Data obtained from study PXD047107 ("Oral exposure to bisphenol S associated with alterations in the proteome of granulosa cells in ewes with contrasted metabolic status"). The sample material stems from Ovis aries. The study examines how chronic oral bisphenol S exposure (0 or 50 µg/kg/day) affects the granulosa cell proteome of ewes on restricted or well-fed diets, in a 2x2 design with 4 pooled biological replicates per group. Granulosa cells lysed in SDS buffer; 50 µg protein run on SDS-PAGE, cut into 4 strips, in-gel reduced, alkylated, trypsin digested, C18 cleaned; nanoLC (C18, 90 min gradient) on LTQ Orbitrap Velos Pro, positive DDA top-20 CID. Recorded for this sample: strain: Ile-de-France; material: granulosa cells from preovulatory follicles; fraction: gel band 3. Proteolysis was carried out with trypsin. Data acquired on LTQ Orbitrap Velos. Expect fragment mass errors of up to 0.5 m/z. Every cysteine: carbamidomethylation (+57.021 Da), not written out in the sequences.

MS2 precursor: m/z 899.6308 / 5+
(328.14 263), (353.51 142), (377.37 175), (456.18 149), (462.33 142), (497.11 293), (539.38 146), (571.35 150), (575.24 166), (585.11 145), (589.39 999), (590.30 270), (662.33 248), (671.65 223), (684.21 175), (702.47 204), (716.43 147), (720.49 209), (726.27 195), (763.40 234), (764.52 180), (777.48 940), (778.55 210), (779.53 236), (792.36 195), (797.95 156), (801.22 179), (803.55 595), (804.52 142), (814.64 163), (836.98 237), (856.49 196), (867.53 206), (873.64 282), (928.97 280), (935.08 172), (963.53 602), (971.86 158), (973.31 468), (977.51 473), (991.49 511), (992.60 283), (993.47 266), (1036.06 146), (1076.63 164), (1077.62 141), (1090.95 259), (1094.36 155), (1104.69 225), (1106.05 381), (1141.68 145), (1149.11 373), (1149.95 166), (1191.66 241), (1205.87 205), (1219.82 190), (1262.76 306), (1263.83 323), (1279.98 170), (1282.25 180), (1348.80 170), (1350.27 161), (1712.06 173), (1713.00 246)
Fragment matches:
377.37: y3
589.39: y5
702.47: y6
803.55: y7
963.53: y8
1076.63: y9
1191.66: y10
1262.76: y11
1279.98: y21^2
575.24: b4
662.33: b5
777.48: b6
991.49: b8
1104.69: b9
1348.80: b11
856.49: b14^2
571.35: y5-H2O
590.30: y5 13C
778.55: b6 13C
804.52: y7 13C
992.60: b8 13C
1077.62: y9 13C
Peptide: R(me)PCFSDLTLDETYVPKPFDEKFFTFHADICTLPDTEK [75%]; else RPCFSD(me)LTLDETYVPKPFDEKFFTFHADICTLPDTEK [10%]